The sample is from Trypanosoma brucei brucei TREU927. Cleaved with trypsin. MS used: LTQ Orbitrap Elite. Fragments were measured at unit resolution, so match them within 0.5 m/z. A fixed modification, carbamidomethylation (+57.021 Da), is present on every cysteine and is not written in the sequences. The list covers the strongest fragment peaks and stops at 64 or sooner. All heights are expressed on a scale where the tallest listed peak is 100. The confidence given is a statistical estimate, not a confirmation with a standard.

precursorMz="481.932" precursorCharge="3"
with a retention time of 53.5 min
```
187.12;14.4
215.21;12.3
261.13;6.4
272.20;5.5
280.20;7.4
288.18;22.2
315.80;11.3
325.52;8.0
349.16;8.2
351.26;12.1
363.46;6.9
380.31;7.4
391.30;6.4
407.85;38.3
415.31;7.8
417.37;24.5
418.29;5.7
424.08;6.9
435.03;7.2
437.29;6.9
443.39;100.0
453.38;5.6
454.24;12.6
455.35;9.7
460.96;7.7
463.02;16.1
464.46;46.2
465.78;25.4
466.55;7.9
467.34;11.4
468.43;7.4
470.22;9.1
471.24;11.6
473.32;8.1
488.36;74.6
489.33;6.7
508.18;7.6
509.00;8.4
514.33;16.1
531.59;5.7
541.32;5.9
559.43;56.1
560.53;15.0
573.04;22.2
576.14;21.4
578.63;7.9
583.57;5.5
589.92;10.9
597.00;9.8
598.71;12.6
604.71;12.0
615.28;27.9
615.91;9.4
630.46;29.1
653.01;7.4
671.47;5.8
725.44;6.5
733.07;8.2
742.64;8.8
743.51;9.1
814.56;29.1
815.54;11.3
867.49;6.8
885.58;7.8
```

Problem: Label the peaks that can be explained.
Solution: b2 at 215.21; y5²⁺ at 280.20; y2 at 288.18; y6²⁺ at 315.80; y7²⁺ at 351.26; b9²⁺ at 407.85; y3 at 417.37; y3 13C at 418.29; b10²⁺ at 443.39; y10-H2O²⁺ at 463.02; y4 at 488.36; y4 13C at 489.33; b12²⁺ at 514.33; y5-H2O at 541.32; y5 at 559.43; y5 13C at 560.53; y13²⁺ or b6 at 615.28; y6 at 630.46; b8-H2O at 725.44; b8 at 743.51; b9 at 814.56; b9 13C at 815.54; b10-H2O at 867.49; b10 at 885.58

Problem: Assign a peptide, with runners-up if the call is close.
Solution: {"TIAESLGAAAAAELR": "firm"}

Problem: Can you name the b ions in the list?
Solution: b2, b8, b9, b10 and b12.

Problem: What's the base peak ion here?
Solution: It is b10²⁺ at m/z 443.39: the first 10 residues (TIAESLGAAA), charge 2+.

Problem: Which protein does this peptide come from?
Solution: Mitochondrial glycoprotein (Tb11.02.1150, Q386E5), residues 71 to 85.

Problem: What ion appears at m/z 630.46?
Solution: The ion observed at m/z 630.46 is y6. It represents the last 6 residues (AAAELR), charge 1+.